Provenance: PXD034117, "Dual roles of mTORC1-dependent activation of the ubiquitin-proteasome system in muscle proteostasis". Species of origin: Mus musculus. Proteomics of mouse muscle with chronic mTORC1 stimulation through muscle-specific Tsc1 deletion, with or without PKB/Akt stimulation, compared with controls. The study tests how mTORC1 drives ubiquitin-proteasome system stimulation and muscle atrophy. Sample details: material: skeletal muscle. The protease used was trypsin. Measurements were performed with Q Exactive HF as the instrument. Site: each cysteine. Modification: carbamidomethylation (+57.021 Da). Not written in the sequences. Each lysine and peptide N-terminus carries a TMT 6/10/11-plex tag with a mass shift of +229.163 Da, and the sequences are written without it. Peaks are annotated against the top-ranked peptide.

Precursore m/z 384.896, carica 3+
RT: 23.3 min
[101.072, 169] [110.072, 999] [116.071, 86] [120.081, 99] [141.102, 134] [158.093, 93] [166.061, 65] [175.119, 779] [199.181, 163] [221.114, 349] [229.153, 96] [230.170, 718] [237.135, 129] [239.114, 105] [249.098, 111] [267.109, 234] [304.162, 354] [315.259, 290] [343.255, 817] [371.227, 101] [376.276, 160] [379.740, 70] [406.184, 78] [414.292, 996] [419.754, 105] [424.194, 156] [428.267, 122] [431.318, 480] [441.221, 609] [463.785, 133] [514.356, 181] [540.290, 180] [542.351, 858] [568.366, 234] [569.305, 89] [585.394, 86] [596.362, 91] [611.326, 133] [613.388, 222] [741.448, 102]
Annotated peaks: 175.12: y1, 304.16: y2, 441.22: y3, 221.11: y3++, 540.29: y4, 611.33: y5, 343.26: b1, 414.29: b2, 542.35: b3, 613.39: b4, 158.09: y1-NH3, 424.19: y3-NH3, 596.36: b4-NH3, 315.26: a1, 514.36: a3, 585.39: a4, 237.14: int VH, 239.11: int HE-CO, 249.10: int HE-H2O, 267.11: int HE, 101.07: Imm-Q, 110.07: Imm-H, 230.17: tag ion
What it could be: {"LAQAVHER": "99%"}
Modified residues: only the fixed ones; Formula: C47[13C]4H86N15[15N]O14; Share of listed intensity explained: 79%; Bonds covered: 7 of 7; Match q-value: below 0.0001; Taxon: Mus musculus; Order taken from the database: none